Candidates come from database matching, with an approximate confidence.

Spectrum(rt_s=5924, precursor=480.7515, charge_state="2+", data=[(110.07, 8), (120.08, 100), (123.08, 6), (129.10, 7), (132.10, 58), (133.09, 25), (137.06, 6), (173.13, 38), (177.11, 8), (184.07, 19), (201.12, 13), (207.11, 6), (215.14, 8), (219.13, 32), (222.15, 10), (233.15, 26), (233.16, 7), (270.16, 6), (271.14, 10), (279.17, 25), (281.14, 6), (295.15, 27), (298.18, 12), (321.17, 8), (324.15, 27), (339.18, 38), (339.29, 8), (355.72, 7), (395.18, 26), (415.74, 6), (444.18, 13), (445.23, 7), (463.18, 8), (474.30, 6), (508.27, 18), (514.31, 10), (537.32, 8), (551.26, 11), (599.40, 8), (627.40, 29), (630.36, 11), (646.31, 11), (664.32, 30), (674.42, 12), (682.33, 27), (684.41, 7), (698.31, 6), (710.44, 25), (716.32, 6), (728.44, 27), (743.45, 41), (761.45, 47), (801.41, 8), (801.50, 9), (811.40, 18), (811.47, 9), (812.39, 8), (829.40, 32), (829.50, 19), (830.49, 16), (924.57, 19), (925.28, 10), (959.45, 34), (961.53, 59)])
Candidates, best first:
1) WHAISSFL - secure
Formula: C47H65N11O11
Monoisotopic mass: 959.4865 Da
Precursor error: +2.0 ppm
Share of listed intensity explained: 31%
Bonds covered: 5 of 7
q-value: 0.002
From protein: Phospholipid-transporting ATPase ABCA1 (ABCA1, O95477)
Organism: Homo sapiens
Annotated peaks:
y1+: 132.10
y2+: 279.17
b2+: 324.15
b3+: 395.18
b4+: 508.27
b6+: 682.33
b7+: 829.40
b6-H2O+: 664.32
b7-H2O+: 811.40
a7+: 801.41
Imm-H: 110.07
Imm-F: 120.08

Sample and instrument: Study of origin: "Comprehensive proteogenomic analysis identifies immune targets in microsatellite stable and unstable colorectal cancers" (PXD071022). The sample analysed here came from Homo sapiens. Experimental condition: material: primary tumor tissue (colon); clinical group: colorectal adenocarcinoma; extract: HLA class I peptides (W6/32 immunoprecipitation). Enzyme: none (no digestion step). Data acquired on Orbitrap Ascend.